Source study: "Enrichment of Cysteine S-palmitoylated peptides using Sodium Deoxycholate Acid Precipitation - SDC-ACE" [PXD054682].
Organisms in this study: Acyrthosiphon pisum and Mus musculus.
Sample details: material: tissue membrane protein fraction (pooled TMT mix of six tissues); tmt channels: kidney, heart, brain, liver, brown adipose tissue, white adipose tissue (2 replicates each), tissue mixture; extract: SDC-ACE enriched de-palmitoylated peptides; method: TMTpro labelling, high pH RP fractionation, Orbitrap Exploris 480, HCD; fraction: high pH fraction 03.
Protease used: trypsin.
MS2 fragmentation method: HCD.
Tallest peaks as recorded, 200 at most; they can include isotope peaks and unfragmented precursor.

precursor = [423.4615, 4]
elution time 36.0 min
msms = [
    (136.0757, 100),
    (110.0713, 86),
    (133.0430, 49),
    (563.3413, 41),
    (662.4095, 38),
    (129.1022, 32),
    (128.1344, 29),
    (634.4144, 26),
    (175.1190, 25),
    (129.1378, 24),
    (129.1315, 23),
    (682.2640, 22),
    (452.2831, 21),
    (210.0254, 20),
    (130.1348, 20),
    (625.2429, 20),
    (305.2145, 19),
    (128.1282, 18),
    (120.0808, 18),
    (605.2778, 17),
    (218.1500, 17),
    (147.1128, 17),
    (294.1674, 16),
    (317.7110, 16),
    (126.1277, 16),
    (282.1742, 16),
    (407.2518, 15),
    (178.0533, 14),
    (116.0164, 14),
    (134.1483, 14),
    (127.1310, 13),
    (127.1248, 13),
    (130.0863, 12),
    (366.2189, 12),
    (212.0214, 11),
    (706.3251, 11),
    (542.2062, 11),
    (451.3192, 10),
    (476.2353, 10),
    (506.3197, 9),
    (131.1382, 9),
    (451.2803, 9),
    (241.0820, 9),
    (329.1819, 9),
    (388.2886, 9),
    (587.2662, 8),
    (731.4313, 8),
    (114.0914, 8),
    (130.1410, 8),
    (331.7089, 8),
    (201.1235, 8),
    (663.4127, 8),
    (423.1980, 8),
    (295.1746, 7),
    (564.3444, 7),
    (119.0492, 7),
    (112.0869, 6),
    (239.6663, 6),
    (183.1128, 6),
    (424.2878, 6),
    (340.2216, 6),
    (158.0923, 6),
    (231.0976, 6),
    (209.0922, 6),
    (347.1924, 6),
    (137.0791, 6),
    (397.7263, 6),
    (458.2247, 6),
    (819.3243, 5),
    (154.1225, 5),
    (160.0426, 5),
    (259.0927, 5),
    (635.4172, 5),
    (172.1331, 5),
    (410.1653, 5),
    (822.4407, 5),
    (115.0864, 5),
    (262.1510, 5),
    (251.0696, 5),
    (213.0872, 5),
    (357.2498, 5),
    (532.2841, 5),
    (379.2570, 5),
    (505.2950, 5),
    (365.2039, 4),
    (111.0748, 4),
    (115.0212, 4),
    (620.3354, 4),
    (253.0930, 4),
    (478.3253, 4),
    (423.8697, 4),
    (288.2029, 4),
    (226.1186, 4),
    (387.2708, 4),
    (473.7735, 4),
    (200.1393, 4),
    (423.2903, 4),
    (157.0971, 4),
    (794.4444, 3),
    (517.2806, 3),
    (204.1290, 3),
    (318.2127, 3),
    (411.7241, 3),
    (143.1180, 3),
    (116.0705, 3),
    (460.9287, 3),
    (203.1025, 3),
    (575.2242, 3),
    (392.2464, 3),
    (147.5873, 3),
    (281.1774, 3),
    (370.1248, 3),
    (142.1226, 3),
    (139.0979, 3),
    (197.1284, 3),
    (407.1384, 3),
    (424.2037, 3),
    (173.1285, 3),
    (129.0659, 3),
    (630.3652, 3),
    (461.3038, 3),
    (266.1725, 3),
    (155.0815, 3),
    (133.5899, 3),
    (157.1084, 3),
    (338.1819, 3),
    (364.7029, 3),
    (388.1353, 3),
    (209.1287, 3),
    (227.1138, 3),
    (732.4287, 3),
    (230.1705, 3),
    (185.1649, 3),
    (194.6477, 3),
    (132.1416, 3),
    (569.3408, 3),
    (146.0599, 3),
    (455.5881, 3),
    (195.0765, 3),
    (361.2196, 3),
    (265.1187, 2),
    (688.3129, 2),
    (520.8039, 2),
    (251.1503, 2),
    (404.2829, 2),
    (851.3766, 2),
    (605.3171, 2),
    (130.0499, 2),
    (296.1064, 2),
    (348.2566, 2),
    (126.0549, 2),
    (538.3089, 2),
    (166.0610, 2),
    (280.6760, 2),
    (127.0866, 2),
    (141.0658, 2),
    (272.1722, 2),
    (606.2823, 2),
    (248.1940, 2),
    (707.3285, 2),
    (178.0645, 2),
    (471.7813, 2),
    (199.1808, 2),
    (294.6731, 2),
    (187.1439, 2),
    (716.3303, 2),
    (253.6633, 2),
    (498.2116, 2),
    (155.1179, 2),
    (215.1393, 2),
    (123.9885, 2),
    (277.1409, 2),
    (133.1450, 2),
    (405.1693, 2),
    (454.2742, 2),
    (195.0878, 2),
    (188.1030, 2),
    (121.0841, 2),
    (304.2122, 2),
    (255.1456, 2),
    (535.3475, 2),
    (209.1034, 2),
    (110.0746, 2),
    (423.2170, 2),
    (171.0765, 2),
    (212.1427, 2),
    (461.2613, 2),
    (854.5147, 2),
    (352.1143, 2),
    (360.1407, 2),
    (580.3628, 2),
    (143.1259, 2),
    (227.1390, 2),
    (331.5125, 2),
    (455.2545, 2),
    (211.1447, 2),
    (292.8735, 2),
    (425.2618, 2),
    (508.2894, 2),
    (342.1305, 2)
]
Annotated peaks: y1 +K (147.1128), y2 +A (218.1500), y3 +E (347.1924), y4 +E (476.2353), y5 +E (605.2778), y6 +T (706.3251), b2 +RH (294.1674), b2 2+ (147.5873), b3 +L (407.2518), b3 2+ (204.1290), b4 +V (506.3197), b4 2+ (253.6633), b5 +G (563.3413), b5 2+ (282.1742), b6 +V (662.4095), b6 2+ (331.7089), b7 +C[+57.0215] (822.4407), b7 2+ (411.7241), y1-H2O (129.1022), y1-NH3 (130.0863), y2-H2O (200.1393), y2-NH3 (201.1235), y3-H2O (329.1819), y4-H2O (458.2247), y5-H2O (587.2662), y6-H2O (688.3129), y7-H2O (851.3766), b2-NH3 (277.1409), a2 (266.1725), a3 (379.2570), a4 (478.3253), a5 (535.3475), a6 (634.4144), a7 (794.4444), int(TEE-H2O) (342.1305), int(TEE) (360.1407), int(EEE-H2O) (370.1248), int(EEE) (388.1353), Imm-H (110.0713), Imm-R-NH3 (112.0869), Imm-C(cam) (133.0430), Imm-Y (136.0757), Imm-H 13C (111.0748), Imm-Y 13C (137.0791), b5 13C (564.3444), y5 13C (606.2823), a6 13C (635.4172), b6 13C (663.4127), y6 13C (707.3285)
Possible peptides:
  RHLVGVC[+57.0215]YTEEEAK (0.99)
Modifications: carbamidomethylation on C7 | Molecular formula: C72H115N21O24S | Precursor error: +1.4 ppm | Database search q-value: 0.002 | Species: Mus musculus | Measured neutral mass: 1689.817 Da | Specificity: one end was not made by the enzyme | Order taken from the database: R1-H2